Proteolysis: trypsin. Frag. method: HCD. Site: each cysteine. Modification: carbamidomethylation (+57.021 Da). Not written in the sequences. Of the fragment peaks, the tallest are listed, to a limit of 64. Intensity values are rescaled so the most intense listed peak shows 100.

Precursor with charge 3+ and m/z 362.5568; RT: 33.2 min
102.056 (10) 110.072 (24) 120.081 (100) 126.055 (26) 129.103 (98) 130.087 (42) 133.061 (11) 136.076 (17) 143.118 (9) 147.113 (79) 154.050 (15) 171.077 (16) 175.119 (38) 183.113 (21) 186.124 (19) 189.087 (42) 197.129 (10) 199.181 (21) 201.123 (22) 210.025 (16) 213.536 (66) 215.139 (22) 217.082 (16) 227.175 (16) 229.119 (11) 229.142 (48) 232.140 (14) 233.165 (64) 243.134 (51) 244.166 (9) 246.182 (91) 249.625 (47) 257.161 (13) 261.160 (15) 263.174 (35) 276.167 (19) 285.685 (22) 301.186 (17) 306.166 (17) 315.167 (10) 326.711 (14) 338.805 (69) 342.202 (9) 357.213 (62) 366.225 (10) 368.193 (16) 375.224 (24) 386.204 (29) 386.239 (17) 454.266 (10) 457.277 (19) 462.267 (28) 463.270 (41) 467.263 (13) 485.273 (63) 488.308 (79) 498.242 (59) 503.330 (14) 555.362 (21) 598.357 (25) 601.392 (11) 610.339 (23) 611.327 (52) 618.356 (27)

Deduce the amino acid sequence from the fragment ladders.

Precursor m/z = 362.5568, charge = 3+, neutral mass = 1084.649 Da.

y series, read from the C-terminus, beginning at water plus a proton (19.018):
y1 147.113: +128.095 = K
y2 246.182: +99.069 = V
y3 375.224: +129.042 = E
y4 488.308: +113.084 = L/I
y5 601.392: +113.084 = L/I
Taking the last y ion from MH+ leaves 484.26 = a gap (residues unknown)

The b series goes from the N-terminus, and its starting value is a proton (1.007):
b? 257.161: +256.154 = a gap, perhaps K + Q
b? 386.204: +129.043 = E
b? 485.273: +99.069 = V
b? 598.357: +113.084 = L/I

The steps fix <gap 256.154>EVLLEVK, where a mass stands for residues that they leave open. Read L as L or I.

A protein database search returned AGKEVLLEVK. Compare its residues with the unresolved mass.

256.154: AGK, 256.154 by calculation
The peptide's calculated mass is 1084.649 Da.

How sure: high, 99%
Peak identities: 129.103 = y1-H2O, 246.182 = y2, 147.113 = y1, 488.308 = y4, 485.273 = b5, 357.213 = y3-H2O, 130.087 = y1-NH3, 386.204 = b4, 598.357 = b6, 375.224 = y3, 457.277 = a5, 368.193 = b4-H2O, 467.263 = b5-H2O, 257.161 = b3, 601.392 = y5, 102.056 = Imm-E, 315.167 = GKE internal, 342.202 = EVL internal